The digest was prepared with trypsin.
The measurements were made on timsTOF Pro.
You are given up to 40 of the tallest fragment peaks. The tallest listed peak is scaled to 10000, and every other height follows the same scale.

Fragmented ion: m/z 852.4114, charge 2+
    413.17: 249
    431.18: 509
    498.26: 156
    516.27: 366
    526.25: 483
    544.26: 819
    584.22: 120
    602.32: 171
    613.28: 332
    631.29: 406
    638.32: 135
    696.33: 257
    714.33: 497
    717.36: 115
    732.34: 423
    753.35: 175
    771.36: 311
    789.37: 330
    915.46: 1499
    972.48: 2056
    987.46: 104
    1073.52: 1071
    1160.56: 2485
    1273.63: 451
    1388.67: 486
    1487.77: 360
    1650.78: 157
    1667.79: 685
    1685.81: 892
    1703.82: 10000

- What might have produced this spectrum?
  ESVDISTGPTDEQVAR (confidence 0.99)

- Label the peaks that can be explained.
  413.17 b_4-H2O+ | 431.18 b_4+ | 516.27 a_5+ | 526.25 b_5-H2O+ | 544.26 b_5+ | 602.32 y_5+ | 613.28 b_6-H2O+ | 631.29 b_6+ | 714.33 b_7-H2O+ | 717.36 y_6+ | 732.34 b_7+ | 771.36 b_8-H2O+ | 789.37 b_8+ | 915.46 y_8+ | 972.48 y_9+ | 987.46 b_10+ | 1073.52 y_10+ | 1160.56 y_11+ | 1273.63 y_12+ | 1388.67 y_13+ | 1703.82 parent+

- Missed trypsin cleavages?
  It has none.

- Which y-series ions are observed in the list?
  y5, y6, y8, y9, y10, y11, y12 and y13.

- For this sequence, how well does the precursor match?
  The computed m/z is 852.4078; the error is therefore +4.3 ppm.

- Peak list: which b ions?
  b4, b5, b6, b7, b8 and b10.